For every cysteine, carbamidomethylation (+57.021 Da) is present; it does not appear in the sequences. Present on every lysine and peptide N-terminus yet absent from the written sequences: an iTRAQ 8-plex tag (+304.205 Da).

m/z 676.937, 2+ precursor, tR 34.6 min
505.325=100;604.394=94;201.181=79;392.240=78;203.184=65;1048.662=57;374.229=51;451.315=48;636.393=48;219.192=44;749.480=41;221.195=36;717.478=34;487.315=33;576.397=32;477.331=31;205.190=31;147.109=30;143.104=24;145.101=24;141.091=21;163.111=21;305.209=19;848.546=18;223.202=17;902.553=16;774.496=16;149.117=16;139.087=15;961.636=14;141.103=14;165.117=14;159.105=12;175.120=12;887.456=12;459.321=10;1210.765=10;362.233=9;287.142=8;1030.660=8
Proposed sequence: SLVLGQK
Estimated probability: 0.99
Modifications: only the fixed ones
Formula: C47[13C]14H109N15[15N]2O16
Matched intensity: 49%
Backbone bonds with an ion: 6 of 6
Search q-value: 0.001
Measured neutral mass: 1351.859 Da
Identified fragments: b2 505.325, b3 604.394, b1 392.240, y1 451.315, y3 636.393, y4 749.480, b4 717.478, b2-H2O 487.315, a3 576.397, a2 477.331, tag ion 305.209, y5 848.546, b6 902.553, b5 774.496, y6 961.636

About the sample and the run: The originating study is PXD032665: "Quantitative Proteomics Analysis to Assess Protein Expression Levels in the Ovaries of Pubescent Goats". Derived from Capra hircus. The sample: strain: Anhui white goat; material: ovary; itraq mix: prepubertal and pubertal ovaries. The digest was prepared with trypsin. Instrument of acquisition: Q Exactive HF.